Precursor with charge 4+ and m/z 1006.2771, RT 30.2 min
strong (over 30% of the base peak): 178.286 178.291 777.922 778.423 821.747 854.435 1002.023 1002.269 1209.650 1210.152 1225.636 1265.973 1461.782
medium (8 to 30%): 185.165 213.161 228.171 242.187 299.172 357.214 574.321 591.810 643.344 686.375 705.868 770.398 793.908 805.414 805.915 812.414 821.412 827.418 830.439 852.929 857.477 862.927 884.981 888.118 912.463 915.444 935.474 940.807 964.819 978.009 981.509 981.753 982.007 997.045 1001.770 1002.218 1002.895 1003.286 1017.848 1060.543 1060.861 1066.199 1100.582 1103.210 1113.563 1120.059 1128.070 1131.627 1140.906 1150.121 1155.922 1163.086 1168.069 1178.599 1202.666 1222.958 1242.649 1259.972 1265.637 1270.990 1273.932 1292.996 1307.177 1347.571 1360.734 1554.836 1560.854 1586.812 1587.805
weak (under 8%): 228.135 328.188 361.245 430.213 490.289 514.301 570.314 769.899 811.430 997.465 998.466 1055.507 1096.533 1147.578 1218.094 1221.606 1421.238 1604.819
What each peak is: {"228.17": "b2", "242.19": "y2-H2O", "357.21": "b3", "361.25": "y3", "490.29": "y4", "591.81": "b10(2+)", "686.38": "b6", "705.87": "b12(2+)", "769.90": "b13(2+)", "770.40": "b13(2+) iso1", "805.41": "b14(2+)", "805.92": "b14(2+) iso1", "821.41": "b22(3+)", "821.75": "b22(3+) iso1", "854.44": "b23(3+)", "862.93": "b15(2+)", "884.98": "y17(2+)", "888.12": "b24(3+)", "912.46": "b16(2+)", "940.81": "b26(3+)", "981.51": "y36(4+)", "981.75": "y36(4+) iso1", "982.01": "y36(4+) iso2", "1001.77": "parent-H2O(4+)", "1002.02": "parent-NH3(4+)", "1002.27": "parent-NH3(4+) iso1", "1131.63": "y10", "1155.92": "y32(3+)", "1163.09": "b21(2+)", "1202.67": "y11", "1242.65": "y24(2+)", "1265.64": "y35(3+)", "1265.97": "y35(3+) iso1", "1360.73": "y13", "1461.78": "y14", "1560.85": "y15", "1604.82": "y30(2+)"}
Proposed peptide: VKESLEQRPDVEQADVSITEAHVTGTASAEQLIETIK
Confidence: 99%
Mods: none | Monoisotopic mass: 4021.0491 Da | Mass error: +7.5 ppm | Share of listed intensity explained: 40% | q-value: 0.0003 | Protein: Copper-exporting P-type ATPase (copA, Q8XD24)

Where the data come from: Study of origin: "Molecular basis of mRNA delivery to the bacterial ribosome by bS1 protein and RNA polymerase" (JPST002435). This one is from Escherichia coli. Experimental condition: fraction: peptide SEC fraction 5. The proteins were cleaved with trypsin. Data were collected with HCD fragmentation on Orbitrap Fusion Lumos.